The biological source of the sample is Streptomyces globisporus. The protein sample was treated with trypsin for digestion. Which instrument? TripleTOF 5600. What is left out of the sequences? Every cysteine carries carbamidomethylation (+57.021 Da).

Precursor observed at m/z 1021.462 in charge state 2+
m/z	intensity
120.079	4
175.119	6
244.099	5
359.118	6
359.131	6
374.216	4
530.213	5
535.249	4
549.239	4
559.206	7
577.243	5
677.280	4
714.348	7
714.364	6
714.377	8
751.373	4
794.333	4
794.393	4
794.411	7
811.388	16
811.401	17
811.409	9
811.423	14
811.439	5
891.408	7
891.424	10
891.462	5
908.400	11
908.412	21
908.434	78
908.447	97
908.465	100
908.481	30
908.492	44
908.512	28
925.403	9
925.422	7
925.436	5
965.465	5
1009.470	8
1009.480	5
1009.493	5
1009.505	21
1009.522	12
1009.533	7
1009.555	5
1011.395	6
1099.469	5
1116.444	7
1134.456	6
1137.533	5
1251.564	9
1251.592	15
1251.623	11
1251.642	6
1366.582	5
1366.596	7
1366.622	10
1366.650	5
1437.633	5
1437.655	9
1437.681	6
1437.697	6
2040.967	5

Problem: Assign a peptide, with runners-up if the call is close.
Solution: VDGGEFADNQTPPPNEQAR (99%)

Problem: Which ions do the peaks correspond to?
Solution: 120.079 imm. F | 175.119 y1 | 359.118 int(DGGE) | 374.216 y3 | 535.249 int(PPPNE) | 714.348 y6 | 794.393 y7-NH3 | 811.409 y7 | 891.424 y8-NH3 | 908.465 y8 | 1009.505 y9 | 1116.444 b11-H2O | 1134.456 b11 | 1251.623 y11 | 1366.622 y12 | 1437.681 y13

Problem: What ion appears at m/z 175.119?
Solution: m/z 175.119 is assigned as y1, that is, the last residue (R), charge 1+.

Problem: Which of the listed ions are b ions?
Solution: b11.